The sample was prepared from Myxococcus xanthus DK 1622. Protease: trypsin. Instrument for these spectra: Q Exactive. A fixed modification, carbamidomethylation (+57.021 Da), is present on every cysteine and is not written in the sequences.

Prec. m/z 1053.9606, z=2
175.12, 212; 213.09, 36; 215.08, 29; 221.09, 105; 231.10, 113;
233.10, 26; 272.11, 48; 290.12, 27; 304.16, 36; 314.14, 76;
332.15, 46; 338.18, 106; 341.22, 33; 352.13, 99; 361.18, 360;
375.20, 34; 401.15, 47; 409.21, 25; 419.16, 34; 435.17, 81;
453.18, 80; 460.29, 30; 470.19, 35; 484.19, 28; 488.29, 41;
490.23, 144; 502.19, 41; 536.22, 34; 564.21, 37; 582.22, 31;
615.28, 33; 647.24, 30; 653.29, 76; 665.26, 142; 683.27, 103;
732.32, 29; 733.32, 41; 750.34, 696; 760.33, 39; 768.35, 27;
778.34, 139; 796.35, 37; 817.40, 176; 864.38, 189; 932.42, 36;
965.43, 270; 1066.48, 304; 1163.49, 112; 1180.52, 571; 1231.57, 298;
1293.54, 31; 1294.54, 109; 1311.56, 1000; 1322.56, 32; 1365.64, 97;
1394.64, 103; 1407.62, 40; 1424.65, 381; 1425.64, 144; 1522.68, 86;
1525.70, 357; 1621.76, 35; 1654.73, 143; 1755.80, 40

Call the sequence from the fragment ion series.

The precursor, m/z 1053.9606 with charge state 2+, has neutral mass 2105.907 Da.

The y series goes from the C-terminus, and its starting value is water plus a proton (19.018):
y1 175.12: +156.10 = R
y2 304.16: +129.04 = E
y3 361.18: +57.02 = G
y4 490.23: +129.05 = E
y5 653.29: +163.06 = Y
y6 750.34: +97.05 = P
y7 864.38: +114.04 = N
y8 965.43: +101.05 = T
y9 1066.48: +101.05 = T
y10 1180.52: +114.04 = N
y11 1311.56: +131.04 = M
y12 1424.65: +113.09 = L/I
y13 1525.70: +101.05 = T
y14 1654.73: +129.03 = E
y15 1755.80: +101.07 = T
What is left from the last y ion to MH+: 351.11 = a stretch of undetermined residues

From the N-terminus, the b series, with one proton (1.007) as its origin:
b2 221.09: +220.08 = a mass that would fit G + Y
b3 352.13: +131.04 = M
b4 453.18: +101.05 = T
b5 582.22: +129.04 = E
b6 683.27: +101.05 = T
b7 796.35: +113.08 = L/I

From these steps alone: (220.08 Da)MTETLMNTTNPYEGER. L = Leu or Ile.

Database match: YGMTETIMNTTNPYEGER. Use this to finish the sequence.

YG weighs 220.085, for the gap of 220.08.
Whole peptide: calculated 2105.903 Da, measured 2105.907.

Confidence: 99%
Annotation: y11+ (1311.56); y6+ (750.34); y10+ (1180.52); y12+ (1424.65); y3+ (361.18); y13+ (1525.70); y9+ (1066.48); y8+ (965.43); y1+ (175.12); y7+ (864.38); y4+ (490.23); y14+ (1654.73); b6-H2O+ (665.26); b7-H2O+ (778.34); int(TE) (231.10); y10-NH3+ (1163.49); y11-NH3+ (1294.54); b2+ (221.09); b6+ (683.27); b3+ (352.13); b4-H2O+ (435.17); b4+ (453.18); y5+ (653.29); int(TET-H2O) (314.14); int(GMT-H2O) (272.11); int(TET) (332.15); y6-NH3+ (733.32); y15+ (1755.80); y12-NH3+ (1407.62); b7+ (796.35); b5-H2O+ (564.21); int(TE-H2O) (213.09); y2+ (304.16); b5+ (582.22); y11-H2O+ (1293.54); y6-H2O+ (732.32); int(MT-H2O) (215.08); int(GMT) (290.12); int(MT) (233.10)